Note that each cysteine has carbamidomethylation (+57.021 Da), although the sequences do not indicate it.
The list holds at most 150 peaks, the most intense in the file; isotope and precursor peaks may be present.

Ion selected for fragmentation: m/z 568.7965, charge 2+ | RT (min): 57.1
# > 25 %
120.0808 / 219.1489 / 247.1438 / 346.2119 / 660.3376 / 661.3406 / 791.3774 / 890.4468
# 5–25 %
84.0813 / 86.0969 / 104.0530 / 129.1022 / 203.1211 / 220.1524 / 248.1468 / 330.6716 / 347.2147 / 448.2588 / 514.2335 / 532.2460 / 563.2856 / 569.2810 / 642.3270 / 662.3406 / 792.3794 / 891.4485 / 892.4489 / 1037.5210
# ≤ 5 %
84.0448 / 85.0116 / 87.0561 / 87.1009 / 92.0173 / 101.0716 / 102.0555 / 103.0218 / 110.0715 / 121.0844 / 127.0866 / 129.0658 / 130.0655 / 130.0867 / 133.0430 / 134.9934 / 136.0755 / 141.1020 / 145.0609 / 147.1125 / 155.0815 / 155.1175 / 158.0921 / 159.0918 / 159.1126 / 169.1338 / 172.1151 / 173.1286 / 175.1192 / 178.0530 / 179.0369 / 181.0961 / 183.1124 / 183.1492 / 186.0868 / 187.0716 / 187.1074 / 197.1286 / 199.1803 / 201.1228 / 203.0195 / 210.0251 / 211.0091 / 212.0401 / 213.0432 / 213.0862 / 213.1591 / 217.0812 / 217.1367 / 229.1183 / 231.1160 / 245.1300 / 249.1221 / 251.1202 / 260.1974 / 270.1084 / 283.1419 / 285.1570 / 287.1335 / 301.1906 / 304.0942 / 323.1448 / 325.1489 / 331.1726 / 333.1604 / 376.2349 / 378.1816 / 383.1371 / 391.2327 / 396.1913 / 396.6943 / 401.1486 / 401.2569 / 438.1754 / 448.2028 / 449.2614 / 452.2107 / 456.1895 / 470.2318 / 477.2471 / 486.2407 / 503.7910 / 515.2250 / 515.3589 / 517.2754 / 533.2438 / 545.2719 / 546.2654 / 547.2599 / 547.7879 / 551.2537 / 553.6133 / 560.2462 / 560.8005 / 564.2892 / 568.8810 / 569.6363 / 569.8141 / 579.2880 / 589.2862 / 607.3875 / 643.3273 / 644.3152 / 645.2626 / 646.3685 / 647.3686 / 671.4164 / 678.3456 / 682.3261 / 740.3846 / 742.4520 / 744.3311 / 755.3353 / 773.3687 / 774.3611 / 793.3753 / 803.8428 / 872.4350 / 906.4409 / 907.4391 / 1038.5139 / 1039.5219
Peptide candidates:
1) VFVMPN[Deamidated]GMLK, almost certain, 99%
Modifications: deamidation on N6; Molecular formula: C52H85N11O13S2; Calculated mass: 1135.5770 Da; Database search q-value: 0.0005; Source protein: Proteasome activator complex subunit 3 (PSME3, P61289); Precursor neutral mass: 1135.578 Da
Fragment ions: y6 = 660.3376, b2 = 247.1438, a2 = 219.1489, immonium F = 120.0808, y8 = 890.4468, b3 = 346.2119, y6 iso1 = 661.3406, y7 = 791.3774, immonium L/I = 86.0969, y5 = 563.2856, y8 iso1 = 891.4485, y4 = 448.2588, b2 iso1 = 248.1468, y7 iso1 = 792.3794, a2 iso1 = 220.1524, int(VM-CO) = 203.1211, y6 iso2 = 662.3406, int(PN[Deamidated]GML) = 514.2335, y1-H2O = 129.1022, y9 = 1037.5210, y8 iso2 = 892.4489, y6^2+ = 330.6716, immonium K-NH3 = 84.0813, immonium M = 104.0530, b3 iso1 = 347.2147, int(MPN[Deamidated]G) = 401.1486, int(VM) = 231.1160, y5 iso1 = 564.2892, immonium F iso1 = 121.0844, y7^2+ = 396.1913, y2 = 260.1974, y1 = 147.1125, int(ML-CO) = 217.1367, y4 iso1 = 449.2614, int(FVM) = 378.1816, y3 = 391.2327, int(PN[Deamidated]G) = 270.1084, b4 = 477.2471, y6^2+ iso1 = 331.1726, y1-NH3 = 130.0867, int(ML) = 245.1300, int(N[Deamidated]GM) = 304.0942, y7^2+ iso1 = 396.6943, int(PN[Deamidated]) = 213.0862, immonium L/I iso1 = 87.1009

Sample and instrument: Species: Homo sapiens. The enzyme used for digestion was trypsin. Run on Q Exactive, fragmented with HCD.